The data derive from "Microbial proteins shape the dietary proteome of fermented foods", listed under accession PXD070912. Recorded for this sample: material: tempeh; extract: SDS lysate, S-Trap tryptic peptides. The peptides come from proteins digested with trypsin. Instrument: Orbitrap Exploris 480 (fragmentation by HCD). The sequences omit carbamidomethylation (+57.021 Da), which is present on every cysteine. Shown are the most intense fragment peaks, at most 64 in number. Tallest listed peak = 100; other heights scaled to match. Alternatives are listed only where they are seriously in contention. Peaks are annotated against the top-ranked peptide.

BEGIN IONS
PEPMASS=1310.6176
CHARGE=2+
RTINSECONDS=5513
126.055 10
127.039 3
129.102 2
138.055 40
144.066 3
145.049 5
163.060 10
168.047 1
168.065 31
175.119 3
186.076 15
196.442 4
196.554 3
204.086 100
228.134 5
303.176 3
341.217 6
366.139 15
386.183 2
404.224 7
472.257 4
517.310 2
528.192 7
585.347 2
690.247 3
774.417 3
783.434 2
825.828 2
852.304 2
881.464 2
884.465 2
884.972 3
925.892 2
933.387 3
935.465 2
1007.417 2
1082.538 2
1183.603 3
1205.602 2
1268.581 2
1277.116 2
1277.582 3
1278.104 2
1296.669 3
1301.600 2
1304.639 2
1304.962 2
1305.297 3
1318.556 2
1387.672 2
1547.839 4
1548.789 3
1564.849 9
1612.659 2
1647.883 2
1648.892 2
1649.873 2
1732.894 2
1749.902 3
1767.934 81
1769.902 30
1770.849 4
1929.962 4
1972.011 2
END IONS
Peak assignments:
mz,ion
204.086,ox HexNAc
1767.934,Y1
138.055,ox HexNAc fragment
168.065,ox HexNAc-2H2O
186.076,ox HexNAc-H2O
366.139,ox HexHexNAc
1564.849,Y0
528.192,ox Hex2HexNAc
404.224,y3
341.217,b3
228.134,b2
472.257,b4
884.972,Y1++ M+1
144.066,ox HexNAc fragment
175.119,y1
303.176,y2
884.465,Y1++
517.310,y4
585.347,b5
Proposed sequence: LNLMLTFTN[+1054.3700]ITQR picked at isotope +1
Match probability: 0.90
Also possible: none
Elemental formula: C109H183N21O50S | Share of listed intensity explained: 69% | Bonds covered: 8 of 12 | Measured neutral mass: 2619.221 Da (M+1 peak)